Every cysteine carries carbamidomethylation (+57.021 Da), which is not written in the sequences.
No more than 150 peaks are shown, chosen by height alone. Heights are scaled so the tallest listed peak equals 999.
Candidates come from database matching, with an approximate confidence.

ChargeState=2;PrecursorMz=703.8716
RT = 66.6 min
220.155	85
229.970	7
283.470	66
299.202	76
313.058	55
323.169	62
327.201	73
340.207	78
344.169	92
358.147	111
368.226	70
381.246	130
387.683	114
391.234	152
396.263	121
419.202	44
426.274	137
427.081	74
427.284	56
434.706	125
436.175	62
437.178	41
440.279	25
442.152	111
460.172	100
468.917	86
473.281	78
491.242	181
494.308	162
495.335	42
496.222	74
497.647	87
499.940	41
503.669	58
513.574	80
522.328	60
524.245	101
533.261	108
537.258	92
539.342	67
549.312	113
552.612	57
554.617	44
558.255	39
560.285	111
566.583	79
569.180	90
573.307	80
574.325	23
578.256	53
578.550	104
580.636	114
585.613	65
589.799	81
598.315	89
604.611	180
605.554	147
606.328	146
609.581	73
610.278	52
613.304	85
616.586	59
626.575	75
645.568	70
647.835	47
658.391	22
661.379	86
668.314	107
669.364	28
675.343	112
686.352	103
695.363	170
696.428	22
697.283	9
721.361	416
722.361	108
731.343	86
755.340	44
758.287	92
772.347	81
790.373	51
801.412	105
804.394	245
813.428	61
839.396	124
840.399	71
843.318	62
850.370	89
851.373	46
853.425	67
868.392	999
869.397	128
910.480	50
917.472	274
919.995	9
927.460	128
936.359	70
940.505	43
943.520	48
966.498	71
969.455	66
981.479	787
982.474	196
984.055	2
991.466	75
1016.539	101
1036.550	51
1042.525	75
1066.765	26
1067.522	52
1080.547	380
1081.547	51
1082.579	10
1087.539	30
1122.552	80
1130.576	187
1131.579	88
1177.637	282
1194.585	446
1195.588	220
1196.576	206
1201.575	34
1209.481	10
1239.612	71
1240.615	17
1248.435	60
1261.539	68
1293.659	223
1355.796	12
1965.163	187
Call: LVNVIM[Oxidation]N[Deamidated]GINFR, probability 99%
Chemical formula: C62H103N17O18S | Calculated mass: 1405.7388 Da | Mass error: -7.2 ppm | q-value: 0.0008 | Precursor neutral mass: 1405.729 Da
Fragment ions: a3 at 299.202, b3 at 327.201, y3-NH3 at 419.202, b4 at 426.274, y7^2 at 434.706, y8^2 at 491.242, b5-NH3 at 522.328, y4 at 549.312, y5 at 606.328, b6-NH3 at 669.364, prec-NH3^2 at 695.363, y6 at 721.361, y6 M+1 at 722.361, b7 at 801.412, y7-CH4SO at 804.394, y7 at 868.392, y7 M+1 at 869.397, y8 at 981.479, y8 M+1 at 982.474, y9 at 1080.547, y9 M+1 at 1081.547, y10 at 1194.585, y10 M+1 at 1195.588, y11 at 1293.659

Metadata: Protein cleavage by trypsin. Analysis was carried out on timsTOF Pro.